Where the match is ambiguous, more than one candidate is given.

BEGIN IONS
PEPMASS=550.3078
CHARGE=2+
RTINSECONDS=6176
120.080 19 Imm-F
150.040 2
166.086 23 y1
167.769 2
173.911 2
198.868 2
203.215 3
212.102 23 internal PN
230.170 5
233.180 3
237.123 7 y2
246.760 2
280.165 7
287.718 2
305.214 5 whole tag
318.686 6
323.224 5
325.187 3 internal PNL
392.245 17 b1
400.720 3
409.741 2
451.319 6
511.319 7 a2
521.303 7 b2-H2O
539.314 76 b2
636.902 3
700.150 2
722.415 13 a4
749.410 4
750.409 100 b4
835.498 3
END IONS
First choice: [+304.2071]-SFPNLAF (95%)
Theoretical neutral mass: 1098.6034 Da | Share of listed intensity explained: 82% | Backbone bonds with an ion: 5 of 6 | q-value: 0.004 | Protein match: Prolargin (PRELP, P51888) | Species: Homo sapiens | Specificity: one end was not made by the enzyme

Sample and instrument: Sample organism: Homo sapiens. The proteins underwent trypsin digestion. Acquisition: HCD on Orbitrap Exploris 480.